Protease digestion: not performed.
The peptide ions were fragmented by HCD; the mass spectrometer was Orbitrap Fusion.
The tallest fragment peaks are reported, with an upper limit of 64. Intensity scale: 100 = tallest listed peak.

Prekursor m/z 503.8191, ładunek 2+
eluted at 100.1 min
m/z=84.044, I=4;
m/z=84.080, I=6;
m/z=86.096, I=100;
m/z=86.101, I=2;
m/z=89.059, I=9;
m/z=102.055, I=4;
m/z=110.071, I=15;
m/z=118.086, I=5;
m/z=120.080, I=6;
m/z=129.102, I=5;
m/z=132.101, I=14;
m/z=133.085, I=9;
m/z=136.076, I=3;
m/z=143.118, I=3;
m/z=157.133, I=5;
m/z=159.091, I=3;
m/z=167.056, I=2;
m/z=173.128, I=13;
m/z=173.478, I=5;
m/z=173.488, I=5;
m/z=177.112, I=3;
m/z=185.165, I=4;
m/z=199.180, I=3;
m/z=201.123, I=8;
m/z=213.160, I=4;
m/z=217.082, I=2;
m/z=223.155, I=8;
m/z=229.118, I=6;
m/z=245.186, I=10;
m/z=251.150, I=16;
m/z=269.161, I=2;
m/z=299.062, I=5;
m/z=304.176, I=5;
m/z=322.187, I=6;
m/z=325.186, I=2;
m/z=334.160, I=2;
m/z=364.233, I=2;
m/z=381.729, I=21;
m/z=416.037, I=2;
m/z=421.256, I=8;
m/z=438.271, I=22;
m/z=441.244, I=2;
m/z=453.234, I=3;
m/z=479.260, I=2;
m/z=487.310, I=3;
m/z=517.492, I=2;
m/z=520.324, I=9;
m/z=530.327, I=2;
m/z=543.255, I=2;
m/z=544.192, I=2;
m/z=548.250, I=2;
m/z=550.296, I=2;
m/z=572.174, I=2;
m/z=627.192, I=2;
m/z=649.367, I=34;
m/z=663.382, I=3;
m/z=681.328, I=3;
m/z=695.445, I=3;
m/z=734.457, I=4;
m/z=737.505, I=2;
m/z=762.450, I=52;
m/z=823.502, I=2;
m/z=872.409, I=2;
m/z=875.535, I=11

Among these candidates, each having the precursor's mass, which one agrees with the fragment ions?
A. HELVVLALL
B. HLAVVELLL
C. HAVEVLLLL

Answer: B
Count the b and y ions that match: 7 for A, 13 for B and 8 for C.

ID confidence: near certain
Assignments: 132.101 = y1 | 245.186 = y2 | 487.310 = y4 | 251.150 = b2 | 322.187 = b3 | 421.256 = b4 | 520.324 = b5 | 649.367 = b6 | 325.186 = b6²⁺ | 762.450 = b7 | 381.729 = b7²⁺ | 875.535 = b8 | 438.271 = b8²⁺ | 304.176 = b3-H2O | 223.155 = a2 | 734.457 = a7 | 201.123 = internal VE-CO | 229.118 = internal VE | 84.044 = imm(E-H2O) | 86.096 = imm(L/I) | 102.055 = imm(E) | 110.071 = imm(H)